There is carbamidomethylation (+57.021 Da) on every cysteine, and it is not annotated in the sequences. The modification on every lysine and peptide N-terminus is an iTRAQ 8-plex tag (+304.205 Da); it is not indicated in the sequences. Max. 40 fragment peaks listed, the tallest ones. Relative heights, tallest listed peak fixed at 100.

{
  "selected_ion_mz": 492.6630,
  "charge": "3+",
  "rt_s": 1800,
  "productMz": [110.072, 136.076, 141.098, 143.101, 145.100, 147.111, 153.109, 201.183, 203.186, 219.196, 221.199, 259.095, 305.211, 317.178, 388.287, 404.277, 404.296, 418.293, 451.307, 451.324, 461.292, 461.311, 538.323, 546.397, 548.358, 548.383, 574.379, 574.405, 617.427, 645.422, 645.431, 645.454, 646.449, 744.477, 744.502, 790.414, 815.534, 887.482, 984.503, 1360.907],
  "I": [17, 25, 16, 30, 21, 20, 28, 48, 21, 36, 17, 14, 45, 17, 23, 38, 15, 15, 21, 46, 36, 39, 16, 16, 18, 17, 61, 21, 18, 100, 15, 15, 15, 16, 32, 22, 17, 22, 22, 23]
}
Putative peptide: VGLAVALKP
ID confidence: 0.99
Formula: C55[13C]14H122N16[15N]2O16 | Matched intensity: 37% | Bond coverage: 7 of 8 | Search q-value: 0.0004 | Protein match: Mitochondrial outer membrane protein porin (Ahy_A03g010952, A0A445DP69) | Organism: Arachis hypogaea | Measured neutral mass: 1474.967 Da | Stretches of unproven order: L7-K8
Annotation: whole tag = 305.211, b1 = 404.277, b2 = 461.311, a3 = 546.397, b3 = 574.379, a4 = 617.427, b4 = 645.422, b5 = 744.502, b6 = 815.534, b8 = 1360.907

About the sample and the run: Species sampled: Arachis hypogaea. Experimental condition: run type: fraction series; material: shell; extract: high-pH reversed-phase peptide fraction; itraq channels: mixed treatment conditions. Digestion: trypsin. Which instrument? TripleTOF 5600.